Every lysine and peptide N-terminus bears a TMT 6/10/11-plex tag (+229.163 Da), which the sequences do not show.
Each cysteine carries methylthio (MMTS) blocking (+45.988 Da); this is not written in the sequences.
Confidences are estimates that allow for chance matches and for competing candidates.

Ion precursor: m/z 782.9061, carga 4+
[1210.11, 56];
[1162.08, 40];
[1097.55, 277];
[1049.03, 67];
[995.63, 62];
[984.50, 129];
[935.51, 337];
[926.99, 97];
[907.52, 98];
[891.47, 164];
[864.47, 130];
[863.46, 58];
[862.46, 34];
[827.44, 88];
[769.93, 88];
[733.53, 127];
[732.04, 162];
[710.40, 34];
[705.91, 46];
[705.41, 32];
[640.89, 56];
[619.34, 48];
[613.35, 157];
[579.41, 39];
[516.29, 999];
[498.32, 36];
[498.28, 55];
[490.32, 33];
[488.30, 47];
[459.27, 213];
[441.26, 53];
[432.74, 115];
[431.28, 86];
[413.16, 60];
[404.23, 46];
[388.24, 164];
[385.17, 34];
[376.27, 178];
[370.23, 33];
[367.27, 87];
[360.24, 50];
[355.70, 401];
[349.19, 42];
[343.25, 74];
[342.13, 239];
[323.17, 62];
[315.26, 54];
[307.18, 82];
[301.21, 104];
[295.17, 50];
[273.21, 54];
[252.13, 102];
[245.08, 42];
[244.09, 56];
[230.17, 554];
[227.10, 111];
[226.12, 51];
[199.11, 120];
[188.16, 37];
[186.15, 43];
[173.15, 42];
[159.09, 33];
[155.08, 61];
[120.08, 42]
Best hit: ASAGPPPGAPEDAGADEEWVFDKK (99%)
Formula: C132[13C]12H217N30[15N]3O44 | Theoretical neutral mass: 3127.6071 Da | Precursor mass error: -3.8 ppm | Bonds covered: 19 of 23 | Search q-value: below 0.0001 | Source protein: Myosin-binding protein C, cardiac-type (Mybpc3, P56741) | Position in protein: 693-716 | Observed mass: 3127.595 Da
Fragment matches:
120.08,imm(F)
155.08,int(GP)
159.09,imm(W)
199.11,int(PE-CO)
226.12,int(AGP)
227.10,int(PE)
230.17,intact tag
244.09,int(DAG)
245.08,int(ED)
252.13,int(GPP)
273.21,a1
301.21,b1
323.17,int(AGPP)
342.13,int(PED)
349.19,int(GPPP)
360.24,a2
367.27,y2^2
370.23,b2-H2O
376.27,y1
388.24,b2
413.16,int(APED)
431.28,a3
441.26,b3-H2O
459.27,b3
488.30,a4
498.28,b4-H2O
498.32,y4^2
516.29,b4
613.35,b5
640.89,y6^2
705.41,y7^2
705.91,y7^2+i
710.40,b6
732.04,y15^3
733.53,y2
769.93,y8^2
827.44,y9^2
864.47,b8
891.47,y11^2
907.52,a9
926.99,y12^2
935.51,b9
984.50,y13^2
995.63,y4
1049.03,y14^2
1097.55,y15^2
1210.11,y18^2

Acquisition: The study covers Mus musculus and Rattus norvegicus. Protease used: trypsin. Acquisition was done on Q Exactive HF.